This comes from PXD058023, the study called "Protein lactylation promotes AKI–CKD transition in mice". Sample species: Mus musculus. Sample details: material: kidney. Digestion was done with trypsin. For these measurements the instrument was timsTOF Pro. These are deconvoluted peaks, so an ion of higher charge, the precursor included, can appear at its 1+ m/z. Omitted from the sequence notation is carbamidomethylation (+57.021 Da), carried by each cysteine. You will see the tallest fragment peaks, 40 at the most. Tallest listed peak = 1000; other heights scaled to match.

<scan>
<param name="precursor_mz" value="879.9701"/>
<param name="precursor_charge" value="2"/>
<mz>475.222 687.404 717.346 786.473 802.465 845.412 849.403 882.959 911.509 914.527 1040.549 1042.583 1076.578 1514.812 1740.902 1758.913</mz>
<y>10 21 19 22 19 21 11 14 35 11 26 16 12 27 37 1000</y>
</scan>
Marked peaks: {"y6": 687.404, "y7 +V": 786.473, "y8 +Q": 914.527, "y9 +Q": 1042.583, "y12 +EK[hydroxyisobutyryl]E": 1514.812, "b5": 717.346, "b6 +Q": 845.412}
Top hit: LMEK[hydroxyisobutyryl]EQQVADLQLK
Confidence: 0.40
Next best: -
Neutral mass: 1757.926 Da